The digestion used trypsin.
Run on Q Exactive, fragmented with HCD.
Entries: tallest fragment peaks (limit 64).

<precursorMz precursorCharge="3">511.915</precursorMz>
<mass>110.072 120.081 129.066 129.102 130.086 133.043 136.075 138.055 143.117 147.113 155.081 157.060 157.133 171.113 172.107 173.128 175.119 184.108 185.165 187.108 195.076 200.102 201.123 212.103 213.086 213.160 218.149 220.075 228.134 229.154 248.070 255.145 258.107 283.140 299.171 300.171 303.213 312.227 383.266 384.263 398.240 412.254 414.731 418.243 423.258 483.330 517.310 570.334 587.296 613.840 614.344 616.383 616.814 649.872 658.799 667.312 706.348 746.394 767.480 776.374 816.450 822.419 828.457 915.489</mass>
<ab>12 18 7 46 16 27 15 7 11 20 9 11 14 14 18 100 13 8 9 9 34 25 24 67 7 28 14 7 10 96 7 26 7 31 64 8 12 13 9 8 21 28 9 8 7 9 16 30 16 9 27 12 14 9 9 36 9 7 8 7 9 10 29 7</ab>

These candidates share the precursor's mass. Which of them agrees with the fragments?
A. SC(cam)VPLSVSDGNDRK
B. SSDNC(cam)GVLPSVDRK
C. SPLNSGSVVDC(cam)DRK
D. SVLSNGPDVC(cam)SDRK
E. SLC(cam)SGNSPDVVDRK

The answer is E. Matches among the b and y ions: 4 for A, 4 for B, 3 for C, 4 for D and 11 for E.

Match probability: 99%
Annotation: 147.113 (y1); 303.213 (y2); 418.243 (y3); 517.310 (y4); 616.383 (y5); 828.457 (y7); 414.731 (y7 2+); 915.489 (y8); 587.296 (y11 2+); 667.312 (y12 2+); 201.123 (b2); 129.102 (y1-H2O); 130.086 (y1-NH3); 658.799 (y12-NH3 2+); 173.128 (a2); 133.043 (imm(C(cam)))